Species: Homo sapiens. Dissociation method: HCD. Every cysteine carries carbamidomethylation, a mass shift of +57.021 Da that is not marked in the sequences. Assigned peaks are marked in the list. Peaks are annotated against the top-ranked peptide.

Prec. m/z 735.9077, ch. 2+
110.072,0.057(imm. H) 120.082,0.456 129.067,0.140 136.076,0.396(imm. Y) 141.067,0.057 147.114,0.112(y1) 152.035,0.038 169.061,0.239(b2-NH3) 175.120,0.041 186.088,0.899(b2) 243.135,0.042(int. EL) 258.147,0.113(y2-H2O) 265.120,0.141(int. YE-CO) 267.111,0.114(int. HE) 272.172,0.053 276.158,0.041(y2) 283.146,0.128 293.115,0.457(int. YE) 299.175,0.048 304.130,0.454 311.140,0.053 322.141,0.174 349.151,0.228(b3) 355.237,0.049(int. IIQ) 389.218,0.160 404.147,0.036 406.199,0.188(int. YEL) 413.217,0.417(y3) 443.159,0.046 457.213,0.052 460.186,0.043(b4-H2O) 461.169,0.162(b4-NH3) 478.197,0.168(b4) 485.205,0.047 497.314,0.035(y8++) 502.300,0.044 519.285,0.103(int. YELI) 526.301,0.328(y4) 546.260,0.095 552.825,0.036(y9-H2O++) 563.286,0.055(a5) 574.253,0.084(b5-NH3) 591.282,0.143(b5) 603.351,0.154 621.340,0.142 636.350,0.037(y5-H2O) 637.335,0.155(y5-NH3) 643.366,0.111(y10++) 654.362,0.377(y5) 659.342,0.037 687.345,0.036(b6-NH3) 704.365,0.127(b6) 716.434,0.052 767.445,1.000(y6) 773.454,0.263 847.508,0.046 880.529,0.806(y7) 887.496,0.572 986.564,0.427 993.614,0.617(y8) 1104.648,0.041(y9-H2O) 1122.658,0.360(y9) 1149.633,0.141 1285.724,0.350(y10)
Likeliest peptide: GQYELIIQLHEK, confident, 99%
Molecular formula: C67H107N17O20; Calculated monoisotopic mass: 1469.7878 Da; Precursor error: +8.8 ppm; Matched intensity: 69%; Cleavages seen: 10 of 11; Source protein: Inositol polyphosphate 5-phosphatase OCRL (OCRL, Q01968); Protein positions: 37-48; Protein's organism: Homo sapiens; Order not fixed by the main ion series: G1-Q2